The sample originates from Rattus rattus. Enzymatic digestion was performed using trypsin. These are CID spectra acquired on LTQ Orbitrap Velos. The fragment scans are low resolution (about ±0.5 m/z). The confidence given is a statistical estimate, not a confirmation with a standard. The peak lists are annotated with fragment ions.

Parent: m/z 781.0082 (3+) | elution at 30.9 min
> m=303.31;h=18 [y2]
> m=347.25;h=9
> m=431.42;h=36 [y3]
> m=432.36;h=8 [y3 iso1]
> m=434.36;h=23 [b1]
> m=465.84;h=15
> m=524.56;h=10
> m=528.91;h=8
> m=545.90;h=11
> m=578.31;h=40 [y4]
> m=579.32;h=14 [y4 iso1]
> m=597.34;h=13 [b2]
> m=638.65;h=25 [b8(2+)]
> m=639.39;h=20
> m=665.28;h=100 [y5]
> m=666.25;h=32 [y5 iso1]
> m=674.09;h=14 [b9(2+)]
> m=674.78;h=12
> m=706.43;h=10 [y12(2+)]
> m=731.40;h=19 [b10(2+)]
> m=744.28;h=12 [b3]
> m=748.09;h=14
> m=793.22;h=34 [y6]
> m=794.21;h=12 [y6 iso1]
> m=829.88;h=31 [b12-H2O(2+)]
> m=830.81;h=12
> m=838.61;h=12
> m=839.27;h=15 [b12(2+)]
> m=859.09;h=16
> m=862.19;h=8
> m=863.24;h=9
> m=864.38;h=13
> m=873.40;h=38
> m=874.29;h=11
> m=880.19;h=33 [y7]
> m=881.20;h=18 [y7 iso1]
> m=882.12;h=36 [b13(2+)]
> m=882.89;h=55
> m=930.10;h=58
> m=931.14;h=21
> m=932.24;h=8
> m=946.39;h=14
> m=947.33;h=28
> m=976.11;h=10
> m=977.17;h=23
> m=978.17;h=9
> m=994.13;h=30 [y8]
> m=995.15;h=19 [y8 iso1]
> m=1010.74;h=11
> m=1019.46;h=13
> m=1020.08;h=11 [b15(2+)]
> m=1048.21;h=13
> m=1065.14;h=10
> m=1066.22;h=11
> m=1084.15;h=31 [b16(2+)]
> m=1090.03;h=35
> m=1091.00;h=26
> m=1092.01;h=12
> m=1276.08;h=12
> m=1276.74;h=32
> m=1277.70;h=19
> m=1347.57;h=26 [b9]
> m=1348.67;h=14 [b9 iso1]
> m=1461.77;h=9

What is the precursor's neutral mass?
The calculation (m/z − 1.00728) × 3 returns 2340.003 Da.

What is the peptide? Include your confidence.
(itraq8)-EYM(ox)DAC(cam)GEANSQSFQQR
Certainty: 99%
Also possible: none

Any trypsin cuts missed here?
None present.

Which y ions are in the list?
y2, y3, y4, y5, y6, y7, y8 and y12.

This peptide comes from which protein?
Zinc finger CCHC domain-containing protein 8 (Zcchc8, D3ZUL8, Rattus norvegicus), residues 259 to 275 (shared; other genes: 1).